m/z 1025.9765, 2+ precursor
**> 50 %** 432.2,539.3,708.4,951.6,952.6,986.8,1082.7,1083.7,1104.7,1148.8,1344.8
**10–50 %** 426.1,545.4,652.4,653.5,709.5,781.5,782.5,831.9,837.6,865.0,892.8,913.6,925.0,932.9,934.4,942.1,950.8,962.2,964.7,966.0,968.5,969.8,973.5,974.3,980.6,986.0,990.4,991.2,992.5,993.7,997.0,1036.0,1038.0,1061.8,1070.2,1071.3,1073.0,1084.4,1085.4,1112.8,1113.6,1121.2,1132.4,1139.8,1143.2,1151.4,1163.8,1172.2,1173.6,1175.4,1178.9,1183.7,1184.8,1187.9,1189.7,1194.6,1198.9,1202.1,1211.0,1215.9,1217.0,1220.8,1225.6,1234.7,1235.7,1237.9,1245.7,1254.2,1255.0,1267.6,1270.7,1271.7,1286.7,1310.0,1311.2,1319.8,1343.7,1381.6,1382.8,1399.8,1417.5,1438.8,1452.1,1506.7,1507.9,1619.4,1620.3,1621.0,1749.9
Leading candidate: (fo)-YAYLLESTMNEYIEQR
Probability: 0.85
Modifications: formylation on the N-terminus | Monoisotopic mass: 2049.9354 Da | Precursor error: +1.5 ppm | Order not shown by the fragments: Y1-L4, E14-R16
Explained peaks:
432.2	y3
539.3	b4
545.4	y4
652.4	b5
708.4	y5
781.5	b6
782.5	b6 M+1
837.6	y6
951.6	y7
952.6	y7 M+1
1082.7	y8
1083.7	y8 M+1
1183.7	y9
1184.8	y9 M+1
1270.7	y10
1271.7	y10 M+1
1343.7	b11
1399.8	y11
1506.7	b12

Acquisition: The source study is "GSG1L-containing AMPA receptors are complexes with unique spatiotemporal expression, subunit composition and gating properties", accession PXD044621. Species of origin: Rattus norvegicus. Sample details: material: brain membranes; extract: affinity purified protein complexes, in-gel tryptic digest. Protein cleavage by trypsin. The instrument used was LTQ Orbitrap Elite. Fragment tolerance: 0.5 m/z.